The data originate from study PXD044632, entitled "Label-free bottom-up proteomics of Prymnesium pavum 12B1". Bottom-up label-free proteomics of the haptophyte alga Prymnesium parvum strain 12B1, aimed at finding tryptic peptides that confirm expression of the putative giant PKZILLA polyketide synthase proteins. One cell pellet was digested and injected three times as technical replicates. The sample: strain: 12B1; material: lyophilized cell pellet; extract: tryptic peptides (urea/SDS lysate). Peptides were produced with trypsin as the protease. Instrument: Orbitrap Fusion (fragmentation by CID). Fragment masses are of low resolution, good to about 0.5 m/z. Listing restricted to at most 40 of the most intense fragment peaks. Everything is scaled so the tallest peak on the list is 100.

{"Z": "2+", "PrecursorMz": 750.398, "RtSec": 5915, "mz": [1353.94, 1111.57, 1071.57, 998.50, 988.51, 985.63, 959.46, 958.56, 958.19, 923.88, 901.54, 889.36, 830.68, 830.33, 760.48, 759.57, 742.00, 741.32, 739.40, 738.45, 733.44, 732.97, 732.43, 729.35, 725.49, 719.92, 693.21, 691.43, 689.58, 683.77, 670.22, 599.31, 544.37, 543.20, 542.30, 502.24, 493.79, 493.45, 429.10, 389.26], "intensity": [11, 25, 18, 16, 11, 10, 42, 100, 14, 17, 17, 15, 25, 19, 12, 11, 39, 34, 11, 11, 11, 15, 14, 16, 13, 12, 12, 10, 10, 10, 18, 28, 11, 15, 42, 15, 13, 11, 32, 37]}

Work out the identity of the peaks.
389.26	y3 +LEK
502.24	y4 +L
759.57	y6 +QE
830.33	y7 +A
901.54	y8 +A
958.56	y9 +G
1071.57	y10 +L
429.10	b4
542.30	b5 +L
599.31	b6 +G
670.22	b7 +A
998.50	b10 +AQE
1111.57	b11 +L
543.20	b5 iso1
959.46	y9 iso1

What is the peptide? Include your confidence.
AEEVLGAAQELLEK (99%)

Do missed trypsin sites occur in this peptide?
Count: 0.